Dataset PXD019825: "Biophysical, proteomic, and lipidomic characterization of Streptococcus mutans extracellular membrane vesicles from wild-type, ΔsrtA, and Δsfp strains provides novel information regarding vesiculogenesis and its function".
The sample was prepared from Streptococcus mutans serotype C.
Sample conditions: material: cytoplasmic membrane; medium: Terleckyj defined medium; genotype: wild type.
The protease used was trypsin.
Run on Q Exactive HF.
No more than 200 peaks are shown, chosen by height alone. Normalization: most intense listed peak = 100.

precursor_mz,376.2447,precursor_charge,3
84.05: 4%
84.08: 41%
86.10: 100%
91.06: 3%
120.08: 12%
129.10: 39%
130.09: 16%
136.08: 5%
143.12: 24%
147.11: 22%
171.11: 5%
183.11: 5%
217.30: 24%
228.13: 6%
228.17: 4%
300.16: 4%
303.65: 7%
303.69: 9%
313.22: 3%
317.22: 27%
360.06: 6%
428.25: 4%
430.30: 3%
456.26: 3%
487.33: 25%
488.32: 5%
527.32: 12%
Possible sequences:
1. VKLADLGLGLK	0.99
Mods: none
Elemental formula: C52H95N13O14
Error: +0.1 ppm
Protein: DNA-directed RNA polymerase subunit alpha (rpoA, Q8DS36)
Residues: 299-309
Organism: Streptococcus mutans
Measured neutral mass: 1125.712 Da
Peak identities:
* 147.11 = y1
* 317.22 = y3
* 430.30 = y4
* 487.33 = y5
* 228.17 = b2
* 527.32 = b5
* 129.10 = y1-H2O
* 130.09 = y1-NH3
* 143.12 = internal-LG-CO
* 171.11 = internal-LG
* 228.13 = internal-GLG
* 300.16 = internal-LAD
* 313.22 = internal-KLA
* 428.25 = internal-KLAD
* 84.08 = immonium K-NH3
* 86.10 = immonium L/I